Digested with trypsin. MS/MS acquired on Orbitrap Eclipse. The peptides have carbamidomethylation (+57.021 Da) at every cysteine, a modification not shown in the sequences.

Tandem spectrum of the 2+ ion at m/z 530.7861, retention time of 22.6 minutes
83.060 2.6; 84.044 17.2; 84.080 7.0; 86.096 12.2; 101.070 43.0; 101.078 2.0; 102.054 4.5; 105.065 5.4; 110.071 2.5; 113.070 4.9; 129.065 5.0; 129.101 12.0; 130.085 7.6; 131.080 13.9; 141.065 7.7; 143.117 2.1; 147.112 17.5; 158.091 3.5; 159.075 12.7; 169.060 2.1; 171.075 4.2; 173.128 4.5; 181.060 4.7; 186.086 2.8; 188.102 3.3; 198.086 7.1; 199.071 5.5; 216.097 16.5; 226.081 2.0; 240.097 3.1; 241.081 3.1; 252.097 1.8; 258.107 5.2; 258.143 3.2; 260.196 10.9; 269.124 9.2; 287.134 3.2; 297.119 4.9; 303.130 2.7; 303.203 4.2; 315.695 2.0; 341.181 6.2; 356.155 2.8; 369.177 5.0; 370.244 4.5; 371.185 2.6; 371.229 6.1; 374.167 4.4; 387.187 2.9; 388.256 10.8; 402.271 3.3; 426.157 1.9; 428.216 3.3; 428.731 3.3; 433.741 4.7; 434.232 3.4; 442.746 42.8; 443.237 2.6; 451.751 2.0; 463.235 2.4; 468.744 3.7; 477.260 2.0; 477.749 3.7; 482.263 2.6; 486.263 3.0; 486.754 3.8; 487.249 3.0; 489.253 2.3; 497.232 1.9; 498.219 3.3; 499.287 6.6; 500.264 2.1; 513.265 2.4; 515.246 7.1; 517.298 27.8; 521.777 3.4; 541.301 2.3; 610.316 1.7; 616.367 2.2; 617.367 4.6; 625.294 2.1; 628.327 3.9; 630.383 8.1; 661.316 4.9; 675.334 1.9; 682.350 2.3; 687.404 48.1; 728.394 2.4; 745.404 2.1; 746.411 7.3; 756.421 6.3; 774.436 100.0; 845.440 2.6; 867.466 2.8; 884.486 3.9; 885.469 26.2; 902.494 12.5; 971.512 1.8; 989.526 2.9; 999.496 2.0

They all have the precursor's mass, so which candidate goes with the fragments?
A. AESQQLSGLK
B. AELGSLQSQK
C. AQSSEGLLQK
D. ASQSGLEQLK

Candidate D.

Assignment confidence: secure
What each peak is:
- 147.112: y1
- 260.196: y2
- 388.256: y3
- 517.298: y4
- 630.383: y5
- 315.695: y5 2+
- 687.404: y6
- 774.436: y7
- 902.494: y8
- 451.751: y8 2+
- 989.526: y9
- 159.075: b2
- 287.134: b3
- 374.167: b4
- 129.101: y1-H2O
- 130.085: y1-NH3
- 370.244: y3-H2O
- 371.229: y3-NH3
- 499.287: y4-H2O
- 756.421: y7-H2O
- 884.486: y8-H2O
- 885.469: y8-NH3
- 442.746: y8-H2O 2+
- 443.237: y8-NH3 2+
- 971.512: y9-H2O
- 486.263: y9-H2O 2+
- 486.754: y9-NH3 2+
- 141.065: b2-H2O
- 269.124: b3-H2O
- 356.155: b4-H2O
- 131.080: a2
- 521.777: precursor-H2O 2+
- 188.102: SQ-CO internal
- 198.086: SQ-H2O internal
- 216.097: SQ internal
- 240.097: EQ-H2O internal
- 258.107: EQ internal
- 258.143: SGL internal
- 303.130: SQS internal
- 387.187: SGLE internal
- 428.216: GLEQ internal
- 84.044: E-H2O immonium
- 84.080: K-NH3 immonium
- 86.096: L/I immonium
- 101.070: Q immonium
- 102.054: E immonium